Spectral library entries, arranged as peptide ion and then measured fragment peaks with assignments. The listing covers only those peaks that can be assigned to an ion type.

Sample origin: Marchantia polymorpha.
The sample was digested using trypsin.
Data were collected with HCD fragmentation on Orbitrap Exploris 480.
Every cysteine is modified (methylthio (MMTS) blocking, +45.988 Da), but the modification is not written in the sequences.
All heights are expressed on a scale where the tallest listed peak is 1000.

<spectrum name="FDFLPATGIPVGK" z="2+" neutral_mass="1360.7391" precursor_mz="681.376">
<data>
<peak MZ="120.08" ab="1000" ann="imm F"/>
<peak MZ="129.10" ab="42" ann="y(1)-H2O"/>
<peak MZ="141.10" ab="42" ann="PA-CO internal"/>
<peak MZ="147.11" ab="33" ann="y(1)"/>
<peak MZ="169.10" ab="59" ann="PA internal"/>
<peak MZ="169.13" ab="35" ann="PV-CO internal"/>
<peak MZ="186.12" ab="31" ann="y(2)-H2O"/>
<peak MZ="197.13" ab="45" ann="PV internal"/>
<peak MZ="204.13" ab="152" ann="y(2)"/>
<peak MZ="235.11" ab="119" ann="a(2)"/>
<peak MZ="254.15" ab="28" ann="PVG internal"/>
<peak MZ="263.10" ab="554" ann="b(2)"/>
<peak MZ="270.14" ab="41" ann="PAT internal"/>
<peak MZ="272.16" ab="28" ann="TGI internal"/>
<peak MZ="303.20" ab="29" ann="y(3)"/>
<peak MZ="327.17" ab="140" ann="PATG internal"/>
<peak MZ="376.19" ab="27" ann="DFL internal"/>
<peak MZ="382.24" ab="27" ann="y(4)-H2O"/>
<peak MZ="400.25" ab="714" ann="y(4)"/>
<peak MZ="410.17" ab="285" ann="b(3)"/>
<peak MZ="420.25" ab="73" ann="y(9) 2+"/>
<peak MZ="440.25" ab="121" ann="PATGI internal"/>
<peak MZ="570.36" ab="33" ann="y(6)"/>
<peak MZ="671.41" ab="88" ann="y(7)"/>
<peak MZ="742.44" ab="57" ann="y(8)"/>
<peak MZ="839.50" ab="440" ann="y(9)"/>
</data>
</spectrum>
Probability correct: 99%

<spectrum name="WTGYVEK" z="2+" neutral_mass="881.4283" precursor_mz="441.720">
<data>
<peak MZ="129.10" ab="214" ann="y(1)-H2O"/>
<peak MZ="130.09" ab="164" ann="y(1)-NH3"/>
<peak MZ="136.08" ab="256" ann="imm Y"/>
<peak MZ="147.11" ab="239" ann="y(1)"/>
<peak MZ="159.09" ab="1000" ann="imm W"/>
<peak MZ="221.09" ab="82" ann="GY internal"/>
<peak MZ="229.12" ab="42" ann="VE internal"/>
<peak MZ="258.14" ab="266" ann="y(2)-H2O"/>
<peak MZ="260.14" ab="40" ann="a(2)"/>
<peak MZ="276.15" ab="254" ann="y(2)"/>
<peak MZ="320.16" ab="63" ann="GYV internal"/>
<peak MZ="322.14" ab="200" ann="TGY internal"/>
<peak MZ="375.22" ab="153" ann="y(3)"/>
<peak MZ="421.21" ab="46" ann="TGYV internal"/>
<peak MZ="433.21" ab="59" ann="precursor-NH3 2+"/>
<peak MZ="538.29" ab="74" ann="y(4)"/>
<peak MZ="595.31" ab="232" ann="y(5)"/>
<peak MZ="696.35" ab="375" ann="y(6)"/>
</data>
</spectrum>
Probability correct: 99%

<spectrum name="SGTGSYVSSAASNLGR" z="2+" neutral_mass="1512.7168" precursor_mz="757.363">
<data>
<peak MZ="136.08" ab="106" ann="imm Y"/>
<peak MZ="145.06" ab="35" ann="b(2)"/>
<peak MZ="175.12" ab="42" ann="y(1)"/>
<peak MZ="228.10" ab="62" ann="b(3)-H2O"/>
<peak MZ="232.14" ab="37" ann="y(2)"/>
<peak MZ="246.11" ab="61" ann="b(3)"/>
<peak MZ="285.12" ab="76" ann="b(4)-H2O"/>
<peak MZ="372.15" ab="87" ann="b(5)-H2O"/>
<peak MZ="390.16" ab="39" ann="b(5)"/>
<peak MZ="535.21" ab="125" ann="b(6)-H2O"/>
<peak MZ="546.30" ab="94" ann="y(5)"/>
<peak MZ="617.34" ab="137" ann="y(6)"/>
<peak MZ="634.28" ab="45" ann="b(7)-H2O"/>
<peak MZ="688.37" ab="141" ann="y(7)"/>
<peak MZ="775.40" ab="255" ann="y(8)"/>
<peak MZ="844.42" ab="46" ann="y(9)-H2O"/>
<peak MZ="862.44" ab="1000" ann="y(9)"/>
<peak MZ="961.50" ab="549" ann="y(10)"/>
<peak MZ="1124.57" ab="268" ann="y(11)"/>
<peak MZ="1211.60" ab="116" ann="y(12)"/>
<peak MZ="1268.62" ab="97" ann="y(13)"/>
</data>
</spectrum>
Probability correct: 99%